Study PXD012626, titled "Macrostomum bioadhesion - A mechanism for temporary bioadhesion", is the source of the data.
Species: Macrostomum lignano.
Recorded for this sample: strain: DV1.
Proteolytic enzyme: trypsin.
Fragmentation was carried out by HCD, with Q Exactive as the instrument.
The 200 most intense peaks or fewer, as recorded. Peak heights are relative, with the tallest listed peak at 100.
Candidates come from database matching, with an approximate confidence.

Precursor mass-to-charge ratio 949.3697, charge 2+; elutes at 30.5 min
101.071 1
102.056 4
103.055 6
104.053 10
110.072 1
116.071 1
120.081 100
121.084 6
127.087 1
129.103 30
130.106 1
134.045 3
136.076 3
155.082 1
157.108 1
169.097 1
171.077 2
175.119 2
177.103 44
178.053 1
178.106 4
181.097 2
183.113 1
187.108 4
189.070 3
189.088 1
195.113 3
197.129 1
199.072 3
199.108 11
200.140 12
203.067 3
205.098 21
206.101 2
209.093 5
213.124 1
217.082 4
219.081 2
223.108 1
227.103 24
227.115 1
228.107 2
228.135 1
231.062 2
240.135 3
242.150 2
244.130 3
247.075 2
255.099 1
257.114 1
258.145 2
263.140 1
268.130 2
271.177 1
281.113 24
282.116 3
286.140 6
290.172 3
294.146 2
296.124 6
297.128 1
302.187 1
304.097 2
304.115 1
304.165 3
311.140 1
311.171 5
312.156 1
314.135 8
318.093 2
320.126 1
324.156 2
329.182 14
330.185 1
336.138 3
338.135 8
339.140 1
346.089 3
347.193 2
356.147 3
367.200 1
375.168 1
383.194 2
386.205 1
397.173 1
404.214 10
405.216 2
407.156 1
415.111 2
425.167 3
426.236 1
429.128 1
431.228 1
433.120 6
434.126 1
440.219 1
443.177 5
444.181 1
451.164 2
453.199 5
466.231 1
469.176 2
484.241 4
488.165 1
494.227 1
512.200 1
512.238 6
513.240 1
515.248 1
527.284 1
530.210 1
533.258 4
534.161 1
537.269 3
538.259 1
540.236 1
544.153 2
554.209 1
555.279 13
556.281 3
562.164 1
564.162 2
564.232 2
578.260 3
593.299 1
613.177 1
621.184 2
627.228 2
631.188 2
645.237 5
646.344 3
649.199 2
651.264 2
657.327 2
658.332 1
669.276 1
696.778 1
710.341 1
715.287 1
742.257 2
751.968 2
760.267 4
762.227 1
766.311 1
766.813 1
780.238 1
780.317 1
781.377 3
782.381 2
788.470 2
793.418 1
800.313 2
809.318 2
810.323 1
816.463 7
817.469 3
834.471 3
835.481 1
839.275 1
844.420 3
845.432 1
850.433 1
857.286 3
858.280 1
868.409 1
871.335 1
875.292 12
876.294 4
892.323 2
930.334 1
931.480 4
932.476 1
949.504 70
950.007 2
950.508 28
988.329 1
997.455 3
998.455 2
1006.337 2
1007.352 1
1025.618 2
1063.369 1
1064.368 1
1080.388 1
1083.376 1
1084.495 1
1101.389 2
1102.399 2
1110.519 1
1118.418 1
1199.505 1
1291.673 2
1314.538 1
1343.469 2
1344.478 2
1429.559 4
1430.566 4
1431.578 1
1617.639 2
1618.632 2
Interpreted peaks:
102.06 immonium E
104.05 immonium M
120.08 immonium F
121.08 immonium F iso1
134.05 y1
183.11 b2-NH3
200.14 b2
281.11 y2
282.12 y2 iso1
296.12 int(PES-H2O)
297.13 int(PES-H2O) iso1
304.10 int(DMG)
304.12 int(SES)
311.17 b3-H2O
312.16 b3-NH3
314.14 int(PES)
318.09 int(SDD)
320.13 y3-H2O
324.16 int(PEP)
329.18 b3
330.19 b3 iso1
336.14 int(MGF)
338.14 y3
339.14 y3 iso1
346.09 int(DDD)
356.15 int(EPE)
426.24 b4
433.12 int(SDDD)
434.13 int(SDDD) iso1
443.18 int(EPES)
444.18 int(EPES) iso1
451.16 y4-H2O
453.20 int(EPEP)
469.18 y4
484.24 int(KEPE)
527.28 a5
530.21 int(PESES)
537.27 b5-H2O
538.26 b5-NH3
540.24 int(PEPES)
555.28 b5
556.28 b5 iso1
645.24 int(PESESD)
669.28 int(PEPESE)
715.29 b13++
781.38 b7
782.38 b7 iso1
800.31 b15-H2O++
809.32 b15++
868.41 b8
997.46 b9
998.46 b9 iso1
1084.50 b10
1199.51 b11
1314.54 b12
1343.47 y12
1344.48 y12 iso1
1429.56 b13
1430.57 b13 iso1
1431.58 b13 iso2
1617.64 b15
1618.63 b15 iso1
Peptide call: AKEPEPESESDDDMGFD
Confidence: 0.99
Modifications: none
Theoretical neutral mass: 1896.7207 Da
Error: +2.2 ppm
Intensity explained: 39%
Backbone bonds with an ion: 14 of 16
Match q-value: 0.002
Precursor neutral mass: 1896.725 Da
Stretches of unproven order: A1-K2, P6-E7